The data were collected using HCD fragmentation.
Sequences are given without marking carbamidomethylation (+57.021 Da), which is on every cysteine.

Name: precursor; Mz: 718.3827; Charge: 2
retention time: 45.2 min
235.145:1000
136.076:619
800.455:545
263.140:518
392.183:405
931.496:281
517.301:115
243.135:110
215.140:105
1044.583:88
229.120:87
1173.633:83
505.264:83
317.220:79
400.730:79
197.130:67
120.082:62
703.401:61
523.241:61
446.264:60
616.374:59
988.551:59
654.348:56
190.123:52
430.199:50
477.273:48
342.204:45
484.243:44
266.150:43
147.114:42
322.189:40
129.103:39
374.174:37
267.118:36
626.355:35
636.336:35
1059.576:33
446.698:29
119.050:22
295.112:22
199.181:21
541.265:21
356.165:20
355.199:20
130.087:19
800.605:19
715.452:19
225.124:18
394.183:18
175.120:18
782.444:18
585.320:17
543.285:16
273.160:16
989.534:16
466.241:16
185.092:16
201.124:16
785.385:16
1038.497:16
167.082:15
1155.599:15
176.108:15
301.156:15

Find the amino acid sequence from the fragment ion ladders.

The precursor appears at m/z 718.3827 with charge 2+; its neutral mass is 1434.751 Da.

In the y series, reading runs from the C-terminus and begins at water plus a proton (19.018):
y1 147.114: +128.096 = K
y3 317.220: +170.106 = perhaps A + V, or G + L/I (order unknown)
y4 446.264: +129.044 = E
y5 517.301: +71.037 = A
y6 616.374: +99.073 = V
y7 703.401: +87.027 = S
y8 800.455: +97.054 = P
y9 931.496: +131.041 = M
y10 1044.583: +113.087 = L/I
y11 1173.633: +129.050 = E
MH+ exceeds the last y ion by 262.13, corresponding to perhaps V + Y (order unknown)

b ions read from the N-terminal end; the starting point is a proton (1.007):
b2 263.140: +262.133 = perhaps V + Y (order unknown)
b3 392.183: +129.043 = E
b4 505.264: +113.081 = L/I

Putting the steps together: <262.133>ELMPSVAE<170.106>K. This is not a full sequence. Any L could be I.

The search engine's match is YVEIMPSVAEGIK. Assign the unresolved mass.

- YV: calculated 262.132, observed 262.133
- GI: calculated 170.106, observed 170.106
Total: 1434.743 Da calculated, 1434.751 Da from the precursor.

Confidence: 99%
Matched peaks: y1-H2O at 129.103, y1-NH3 at 130.087, imm(Y) at 136.076, y1 at 147.114, internal-PS-H2O at 167.082, internal-PS at 185.092, internal-VE-CO at 201.124, internal-EI-CO at 215.140, internal-EI-H2O at 225.124, internal-VE at 229.120, a2 at 235.145, internal-EI at 243.135, b2 at 263.140, y3 at 317.220, internal-VEI at 342.204, internal-PSVA at 355.199, b3-H2O at 374.174, b3 at 392.183, y8++ at 400.730, y4 at 446.264, a4 at 477.273, internal-PSVAE at 484.243, b4 at 505.264, y5 at 517.301, internal-PSVAEG at 541.265, y6 at 616.374, y7 at 703.401, y8-H2O at 782.444, y8 at 800.455, y9 at 931.496, y10 at 1044.583, y11 at 1173.633